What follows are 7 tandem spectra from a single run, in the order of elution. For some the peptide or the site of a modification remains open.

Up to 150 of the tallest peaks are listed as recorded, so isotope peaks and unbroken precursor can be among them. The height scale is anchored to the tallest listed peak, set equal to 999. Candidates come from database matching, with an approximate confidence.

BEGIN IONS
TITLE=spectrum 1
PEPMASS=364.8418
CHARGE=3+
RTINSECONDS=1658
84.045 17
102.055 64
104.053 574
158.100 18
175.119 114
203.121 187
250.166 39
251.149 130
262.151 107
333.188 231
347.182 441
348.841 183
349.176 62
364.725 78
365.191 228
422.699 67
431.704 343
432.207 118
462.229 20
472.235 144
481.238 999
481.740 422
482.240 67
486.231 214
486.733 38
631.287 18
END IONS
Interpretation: MVRDEEASR, almost certain
Monoisotopic mass: 1091.5030 Da; Cleavages seen: 6 of 8
Peak labels: 175.119 -> y1, 262.151 -> y2, 333.188 -> y3, 462.229 -> y4, 431.704 -> y7++, 481.238 -> y8++, 631.287 -> b5, 422.699 -> y7-H2O++, 472.235 -> y8-H2O++, 203.121 -> a2, 84.045 -> imm E-H2O, 102.055 -> imm E, 104.053 -> imm M, 432.207 -> y7++ M+1, 481.740 -> y8++ M+1, 482.240 -> y8++ M+2

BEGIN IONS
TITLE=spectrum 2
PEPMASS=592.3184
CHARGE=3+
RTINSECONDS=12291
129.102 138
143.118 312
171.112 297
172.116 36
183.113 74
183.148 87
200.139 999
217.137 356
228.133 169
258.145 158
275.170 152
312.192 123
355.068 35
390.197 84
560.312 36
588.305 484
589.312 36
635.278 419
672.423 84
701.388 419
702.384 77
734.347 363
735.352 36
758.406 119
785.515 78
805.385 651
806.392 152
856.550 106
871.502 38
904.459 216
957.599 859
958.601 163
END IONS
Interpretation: VAPITFEIVAVNMDQK, almost certain
Monoisotopic mass: 1773.9335 Da; Cleavages seen: 8 of 15
Peak labels: 275.170 -> y2, 390.197 -> y3, 635.278 -> y5, 734.347 -> y6, 805.385 -> y7, 904.459 -> y8, 171.112 -> b2, 758.406 -> b7, 129.102 -> y1-H2O, 258.145 -> y2-NH3, 143.118 -> a2, 312.192 -> PIT internal, 588.305 -> PITFE internal, 701.388 -> PITFEI internal, 172.116 -> b2 M+1, 589.312 -> PITFE internal M+1, 735.352 -> y6 M+1, 806.392 -> y7 M+1

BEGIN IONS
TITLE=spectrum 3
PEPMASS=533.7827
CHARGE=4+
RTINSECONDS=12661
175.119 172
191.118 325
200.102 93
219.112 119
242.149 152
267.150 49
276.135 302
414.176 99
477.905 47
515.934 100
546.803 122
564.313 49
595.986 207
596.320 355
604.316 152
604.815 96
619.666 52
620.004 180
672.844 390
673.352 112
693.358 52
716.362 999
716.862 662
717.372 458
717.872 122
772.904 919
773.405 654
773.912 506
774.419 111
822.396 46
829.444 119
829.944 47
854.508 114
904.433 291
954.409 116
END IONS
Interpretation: GAFAGAILSHDFVEAALMRR, highly likely
Monoisotopic mass: 2131.0997 Da; Cleavages seen: 9 of 19
Peak labels: 175.119 -> y1, 546.803 -> y9++, 604.316 -> y10++, 672.844 -> y11++, 716.362 -> y12++, 477.905 -> y12+++, 772.904 -> y13++, 829.444 -> y14++, 595.986 -> y16+++, 619.666 -> y17+++, 276.135 -> b3, 191.118 -> AF-CO internal, 200.102 -> AGA internal, 219.112 -> AF internal, 242.149 -> GAI internal, 596.320 -> y16+++ M+1, 604.815 -> y10++ M+1, 716.862 -> y12++ M+1, 773.405 -> y13++ M+1, 773.912 -> y13++ M+2, 774.419 -> y13++ M+3, 829.944 -> y14++ M+1

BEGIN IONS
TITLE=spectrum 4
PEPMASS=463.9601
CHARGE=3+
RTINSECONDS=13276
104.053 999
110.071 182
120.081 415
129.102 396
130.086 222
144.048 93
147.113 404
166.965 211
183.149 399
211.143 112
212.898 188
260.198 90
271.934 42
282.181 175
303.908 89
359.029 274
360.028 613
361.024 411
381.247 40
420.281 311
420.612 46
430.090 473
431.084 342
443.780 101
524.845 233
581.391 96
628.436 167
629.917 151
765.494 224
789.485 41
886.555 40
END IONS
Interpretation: MPLAVLHALALIK, about even; MPIAVLHALALIK, about even
Leucine and isoleucine cannot be told apart here.
Peak labels, assuming the first: 147.113 -> y1, 260.198 -> y2, 628.436 -> y6, 765.494 -> y7, 524.845 -> y10++, 581.391 -> y11++, 629.917 -> y12++, 420.281 -> y12+++, 129.102 -> y1-H2O, 130.086 -> y1-NH3, 282.181 -> PLA internal, 381.247 -> PLAV internal, 104.053 -> imm M, 110.071 -> imm H, 420.612 -> y12+++ M+1

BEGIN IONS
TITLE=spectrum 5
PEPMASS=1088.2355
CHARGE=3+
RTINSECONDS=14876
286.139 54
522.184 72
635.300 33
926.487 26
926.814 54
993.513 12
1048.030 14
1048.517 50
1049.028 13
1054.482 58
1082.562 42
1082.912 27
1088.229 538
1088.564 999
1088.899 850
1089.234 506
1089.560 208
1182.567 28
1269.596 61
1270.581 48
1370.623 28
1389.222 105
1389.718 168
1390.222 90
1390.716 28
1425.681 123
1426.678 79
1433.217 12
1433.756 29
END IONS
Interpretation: GLDLSPTKELLIDESLIGWKEYEMEVVR, about even
Peak labels: 1054.482 -> y8, 1182.567 -> y9, 1425.681 -> y11, 1048.517 -> y17++, 1389.222 -> y23++, 286.139 -> b3, 1082.562 -> precursor-NH3+++, 1088.229 -> precursor+++, 1049.028 -> y17++ M+1, 1088.564 -> precursor+++ M+1, 1088.899 -> precursor+++ M+2, 1089.234 -> precursor+++ M+3, 1389.718 -> y23++ M+1, 1390.222 -> y23++ M+2, 1390.716 -> y23++ M+3, 1426.678 -> y11 M+1

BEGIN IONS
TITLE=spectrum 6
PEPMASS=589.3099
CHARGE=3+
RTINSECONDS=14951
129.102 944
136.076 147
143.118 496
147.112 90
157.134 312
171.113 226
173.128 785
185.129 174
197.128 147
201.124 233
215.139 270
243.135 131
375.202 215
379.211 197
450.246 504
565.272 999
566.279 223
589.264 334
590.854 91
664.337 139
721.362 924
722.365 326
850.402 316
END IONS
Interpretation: SLNFIVELEGVDAFGR, highly likely
Monoisotopic mass: 1764.9046 Da; Cleavages seen: 7 of 15
Peak labels: 379.211 -> y3, 450.246 -> y4, 565.272 -> y5, 664.337 -> y6, 721.362 -> y7, 850.402 -> y8, 201.124 -> b2, 173.128 -> a2, 215.139 -> EL-CO internal, 243.135 -> EL internal, 375.202 -> LNF internal, 566.279 -> y5 M+1, 722.365 -> y7 M+1

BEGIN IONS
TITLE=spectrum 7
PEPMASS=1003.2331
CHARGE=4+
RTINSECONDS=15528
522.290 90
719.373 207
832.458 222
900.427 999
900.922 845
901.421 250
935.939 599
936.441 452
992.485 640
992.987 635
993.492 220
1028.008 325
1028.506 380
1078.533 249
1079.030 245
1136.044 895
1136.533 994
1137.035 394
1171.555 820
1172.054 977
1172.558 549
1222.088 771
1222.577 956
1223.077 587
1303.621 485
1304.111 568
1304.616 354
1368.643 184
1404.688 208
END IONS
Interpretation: VSAAYNLIVDSAAEYTADTALAGLEAAYARDESDEFVK, highly likely
Monoisotopic mass: 4008.9117 Da; Cleavages seen: 12 of 37
Peak labels: 522.290 -> y4, 900.427 -> y16++, 935.939 -> y17++, 992.485 -> y18++, 1028.008 -> y19++, 1078.533 -> y20++, 1136.044 -> y21++, 1171.555 -> y22++, 1222.088 -> y23++, 1303.621 -> y24++, 719.373 -> b7, 832.458 -> b8, 1404.688 -> b14, 900.922 -> y16++ M+1, 901.421 -> y16++ M+2, 936.441 -> y17++ M+1, 992.987 -> y18++ M+1, 993.492 -> y18++ M+2, 1028.506 -> y19++ M+1, 1079.030 -> y20++ M+1, 1172.054 -> y22++ M+1, 1172.558 -> y22++ M+2, 1304.111 -> y24++ M+1, 1304.616 -> y24++ M+2

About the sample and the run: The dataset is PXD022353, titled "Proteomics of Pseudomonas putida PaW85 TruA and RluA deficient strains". The biological source of the sample is Pseudomonas putida KT2440. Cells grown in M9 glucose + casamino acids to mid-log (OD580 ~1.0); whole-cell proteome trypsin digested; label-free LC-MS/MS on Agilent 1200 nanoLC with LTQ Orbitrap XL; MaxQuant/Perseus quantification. Digestion enzyme: trypsin. Data acquired on LTQ Orbitrap XL.